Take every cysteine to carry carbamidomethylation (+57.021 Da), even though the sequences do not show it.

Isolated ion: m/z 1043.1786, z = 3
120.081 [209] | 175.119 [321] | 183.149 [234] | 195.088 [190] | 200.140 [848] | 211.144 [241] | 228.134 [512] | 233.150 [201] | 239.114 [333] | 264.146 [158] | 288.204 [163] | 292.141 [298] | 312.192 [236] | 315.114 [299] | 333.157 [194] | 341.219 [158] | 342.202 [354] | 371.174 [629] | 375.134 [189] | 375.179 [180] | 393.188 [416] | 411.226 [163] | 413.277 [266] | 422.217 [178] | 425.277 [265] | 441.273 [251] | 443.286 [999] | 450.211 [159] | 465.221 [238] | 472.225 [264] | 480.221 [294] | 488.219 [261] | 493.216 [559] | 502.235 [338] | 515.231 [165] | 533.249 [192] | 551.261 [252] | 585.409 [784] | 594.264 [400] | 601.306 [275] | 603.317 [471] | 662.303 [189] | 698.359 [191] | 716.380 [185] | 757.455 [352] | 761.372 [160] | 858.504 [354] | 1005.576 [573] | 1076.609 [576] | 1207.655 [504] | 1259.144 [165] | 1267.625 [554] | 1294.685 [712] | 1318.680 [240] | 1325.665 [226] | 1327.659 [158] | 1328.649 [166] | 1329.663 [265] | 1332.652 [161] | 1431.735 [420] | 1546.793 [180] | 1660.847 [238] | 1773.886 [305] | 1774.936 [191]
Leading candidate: [+43.0058]-ASPGHTPGCVTFVLNDHSMAFTGDALLIR [0.99]
Modified residues: carbamylation on the N-terminus | Elemental formula: C136H211N39O42S2 | Calculated monoisotopic mass: 3126.5015 Da | Error: +4.0 ppm | Intensity explained: 45% | Protein: Persulfide dioxygenase ETHE1, mitochondrial (ETHE1, O95571) | Position in protein: 131-159 | Organism: Homo sapiens
Peak assignments:
y1	175.119
y2	288.204
y5	585.409
y7	757.455
y8	858.504
y9	1005.576
y10	1076.609
y11	1207.655
y12	1294.685
y13	1431.735
y13(2+)	716.380
y16	1773.886
y23(2+)	1267.625
b5	493.216
b6	594.264
y6-NH3(2+)	342.202
a5	465.221
internal PGH	292.141
internal PGC	315.114
internal PGHT	393.188
internal LNDH	480.221
internal PGCVT	515.231
immonium F	120.081

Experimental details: The sample is from Homo sapiens. Recorded for this sample: clinical group: histologically normal; time: adult; material: monocytes; extract: basic reversed-phase peptide fractionation; method: basic reversed-phase fractionation, LTQ Orbitrap Elite; fraction: 03. The digesting enzyme was trypsin. Fragmentation technique: HCD.